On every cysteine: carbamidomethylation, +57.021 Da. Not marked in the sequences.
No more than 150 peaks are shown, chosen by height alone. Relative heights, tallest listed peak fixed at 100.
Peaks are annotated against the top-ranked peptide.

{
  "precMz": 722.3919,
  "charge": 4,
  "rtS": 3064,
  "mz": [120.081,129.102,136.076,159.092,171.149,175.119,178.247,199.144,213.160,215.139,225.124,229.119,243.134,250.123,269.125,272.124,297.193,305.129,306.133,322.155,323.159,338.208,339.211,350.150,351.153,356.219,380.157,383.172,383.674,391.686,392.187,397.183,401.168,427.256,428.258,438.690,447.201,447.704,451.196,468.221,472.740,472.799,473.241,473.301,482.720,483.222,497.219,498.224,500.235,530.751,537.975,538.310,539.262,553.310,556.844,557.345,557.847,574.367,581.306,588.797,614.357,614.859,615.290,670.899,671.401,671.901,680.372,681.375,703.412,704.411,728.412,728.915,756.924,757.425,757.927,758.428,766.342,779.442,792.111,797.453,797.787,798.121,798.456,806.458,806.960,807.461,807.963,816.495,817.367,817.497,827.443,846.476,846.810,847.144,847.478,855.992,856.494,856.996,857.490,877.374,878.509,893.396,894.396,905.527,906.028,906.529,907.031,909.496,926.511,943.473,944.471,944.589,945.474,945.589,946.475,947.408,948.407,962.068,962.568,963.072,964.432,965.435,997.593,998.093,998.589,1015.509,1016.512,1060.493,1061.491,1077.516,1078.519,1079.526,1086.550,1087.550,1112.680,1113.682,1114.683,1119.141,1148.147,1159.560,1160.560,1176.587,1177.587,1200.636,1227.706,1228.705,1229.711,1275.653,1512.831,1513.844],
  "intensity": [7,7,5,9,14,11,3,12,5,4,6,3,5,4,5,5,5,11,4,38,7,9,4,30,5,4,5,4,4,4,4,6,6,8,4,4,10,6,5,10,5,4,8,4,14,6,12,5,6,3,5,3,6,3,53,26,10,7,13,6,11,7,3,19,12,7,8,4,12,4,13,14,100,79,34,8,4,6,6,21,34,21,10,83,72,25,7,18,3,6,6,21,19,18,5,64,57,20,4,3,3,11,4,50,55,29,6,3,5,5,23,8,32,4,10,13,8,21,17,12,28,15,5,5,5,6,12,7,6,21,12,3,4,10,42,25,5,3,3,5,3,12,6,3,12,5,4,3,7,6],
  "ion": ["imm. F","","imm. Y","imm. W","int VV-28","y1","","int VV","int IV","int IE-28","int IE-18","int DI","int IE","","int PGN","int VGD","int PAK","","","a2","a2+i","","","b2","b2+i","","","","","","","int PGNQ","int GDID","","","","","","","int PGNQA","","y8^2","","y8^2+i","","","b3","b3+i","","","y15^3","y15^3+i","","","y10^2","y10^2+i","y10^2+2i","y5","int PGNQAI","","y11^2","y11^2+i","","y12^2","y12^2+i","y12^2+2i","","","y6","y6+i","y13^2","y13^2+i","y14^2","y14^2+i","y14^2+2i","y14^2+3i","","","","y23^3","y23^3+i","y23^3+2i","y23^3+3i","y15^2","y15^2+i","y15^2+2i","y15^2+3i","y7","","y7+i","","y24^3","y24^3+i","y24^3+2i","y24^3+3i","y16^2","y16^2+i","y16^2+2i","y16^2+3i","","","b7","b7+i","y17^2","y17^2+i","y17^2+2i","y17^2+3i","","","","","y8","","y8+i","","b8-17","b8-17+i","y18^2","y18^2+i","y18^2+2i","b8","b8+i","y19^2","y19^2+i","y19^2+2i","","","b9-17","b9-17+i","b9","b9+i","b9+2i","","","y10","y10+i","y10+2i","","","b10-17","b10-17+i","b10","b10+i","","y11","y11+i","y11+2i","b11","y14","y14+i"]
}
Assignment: WYFPGNQAIVVVGDIDPAKIEASIKR (99%)
PTMs: none
Formula: C134H208N34O37
Monoisotopic mass: 2885.5440 Da
Precursor mass error: -1.9 ppm
Share of listed intensity explained: 83%
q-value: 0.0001
Observed mass: 2885.538 Da

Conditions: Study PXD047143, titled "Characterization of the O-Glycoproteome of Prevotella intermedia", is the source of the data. The material is from Prevotella intermedia ATCC 25611 = DSM 20706. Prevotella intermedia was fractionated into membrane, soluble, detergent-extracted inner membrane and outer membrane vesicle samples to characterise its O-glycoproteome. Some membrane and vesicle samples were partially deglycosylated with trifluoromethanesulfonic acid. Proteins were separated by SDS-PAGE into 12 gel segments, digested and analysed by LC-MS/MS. Sample conditions: strain: ATCC 25611. Digestion protease: trypsin. Instrument for these spectra: Orbitrap Fusion Lumos.